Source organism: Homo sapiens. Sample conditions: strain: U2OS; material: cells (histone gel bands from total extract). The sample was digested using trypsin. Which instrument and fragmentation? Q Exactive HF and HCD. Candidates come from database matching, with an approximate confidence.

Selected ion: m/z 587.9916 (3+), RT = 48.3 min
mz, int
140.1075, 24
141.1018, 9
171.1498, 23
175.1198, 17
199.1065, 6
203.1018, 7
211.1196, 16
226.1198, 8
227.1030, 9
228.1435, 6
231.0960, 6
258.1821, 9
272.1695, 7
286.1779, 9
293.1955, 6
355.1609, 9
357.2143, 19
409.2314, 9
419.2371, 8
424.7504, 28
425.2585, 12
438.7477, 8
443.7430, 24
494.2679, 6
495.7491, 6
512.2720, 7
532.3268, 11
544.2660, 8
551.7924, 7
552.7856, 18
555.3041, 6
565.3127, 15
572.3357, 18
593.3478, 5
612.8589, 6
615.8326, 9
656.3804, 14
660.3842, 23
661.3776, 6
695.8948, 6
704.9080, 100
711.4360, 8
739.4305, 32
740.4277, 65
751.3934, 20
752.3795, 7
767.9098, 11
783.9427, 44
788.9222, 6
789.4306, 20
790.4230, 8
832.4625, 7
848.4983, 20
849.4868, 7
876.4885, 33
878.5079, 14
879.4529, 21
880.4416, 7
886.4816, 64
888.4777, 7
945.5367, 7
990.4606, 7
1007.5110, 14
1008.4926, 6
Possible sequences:
1) ARPVMK[+56.0262]HPEQIFPR, 90%
Modified residues: propionylation on K6
Calculated mass: 1760.9508 Da
Error: +1.2 ppm
Explained intensity: 35%
Bond coverage: 10 of 13
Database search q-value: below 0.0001
Protein: Small ribosomal subunit protein uS9m (MRPS9, P82933)
Protein positions: 121-134
Measured neutral mass: 1760.953 Da
Labelled peaks: {"y1": 175.1198, "b2-NH3": 211.1196, "b2": 228.1435, "y2": 272.1695, "internal-PEQ": 355.1609, "y3": 419.2371, "b7(2+)": 438.7477, "y7(2+)": 443.7430, "y8(2+)": 512.2720, "y4": 532.3268, "b9(2+)": 551.7924, "b5": 555.3041, "b10(2+)": 615.8326, "y5": 660.3842, "a6": 711.4360, "b6": 739.4305, "y12(2+)": 767.9098, "y6": 789.4306, "a7": 848.4983, "b7": 876.4885, "y7": 886.4816}